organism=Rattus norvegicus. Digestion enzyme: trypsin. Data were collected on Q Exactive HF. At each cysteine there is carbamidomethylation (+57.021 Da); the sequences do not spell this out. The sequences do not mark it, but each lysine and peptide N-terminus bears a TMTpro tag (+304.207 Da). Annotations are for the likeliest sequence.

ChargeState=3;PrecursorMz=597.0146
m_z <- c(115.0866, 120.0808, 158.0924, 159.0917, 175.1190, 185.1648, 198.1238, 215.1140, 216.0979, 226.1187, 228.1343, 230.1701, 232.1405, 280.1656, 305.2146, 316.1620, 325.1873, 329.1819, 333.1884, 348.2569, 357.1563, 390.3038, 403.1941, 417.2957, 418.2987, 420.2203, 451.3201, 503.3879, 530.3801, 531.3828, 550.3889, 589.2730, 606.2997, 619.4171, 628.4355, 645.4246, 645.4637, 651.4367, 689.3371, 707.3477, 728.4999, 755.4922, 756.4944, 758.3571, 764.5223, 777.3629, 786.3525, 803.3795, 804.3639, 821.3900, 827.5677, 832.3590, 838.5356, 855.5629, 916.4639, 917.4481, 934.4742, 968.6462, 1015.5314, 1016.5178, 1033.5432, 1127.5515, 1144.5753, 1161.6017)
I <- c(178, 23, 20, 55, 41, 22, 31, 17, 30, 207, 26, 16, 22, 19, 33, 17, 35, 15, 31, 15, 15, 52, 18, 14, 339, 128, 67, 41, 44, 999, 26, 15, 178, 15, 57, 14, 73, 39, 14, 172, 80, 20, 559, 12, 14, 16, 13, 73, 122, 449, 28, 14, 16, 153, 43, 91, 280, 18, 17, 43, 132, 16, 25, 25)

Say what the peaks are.
175.1190: y(1) +R
232.1405: y(2) +G
333.1884: y(3) +T
420.2203: y(4) +S
606.2997: y(5) +W
707.3477: y(6) +T
821.3900: y(7) +N
934.4742: y(8) +L
1033.5432: y(9) +V
1161.6017: y(10) +Q
418.2987: b(1) +L
531.3828: b(2) +L
628.4355: b(3) +P
756.4944: b(4) +Q
855.5629: b(5) +V
968.6462: b(6) +L
158.0924: y(1)-17
215.1140: y(2)-17
316.1620: y(3)-17
403.1941: y(4)-17
589.2730: y(5)-17
689.3371: y(6)-18
803.3795: y(7)-18
804.3639: y(7)-17
916.4639: y(8)-18
917.4481: y(8)-17
1015.5314: y(9)-18
1016.5178: y(9)-17
1144.5753: y(10)-17
838.5356: b(5)-17
390.3038: a(1)
503.3879: a(2)
728.4999: a(4)
827.5677: a(5)
198.1238: PQ-28 internal
216.0979: NT internal
226.1187: PQ internal
228.1343: QV internal
325.1873: PQV internal
329.1819: LNT internal
159.0917: W immonium
305.2146: tag ion

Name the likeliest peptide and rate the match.
LLPQVLNTWSTGR
Probability correct: 99%

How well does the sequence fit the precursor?
Computed m/z 597.0146, giving +0.1 ppm error.

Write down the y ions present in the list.
y1, y2, y3, y4, y5, y6, y7, y8, y9 and y10.

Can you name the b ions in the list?
b1, b2, b3, b4, b5 and b6.

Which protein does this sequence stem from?
Proline-, glutamic acid- and leucine-rich protein 1 (Pelp1, Q56B11), residues 402 to 414.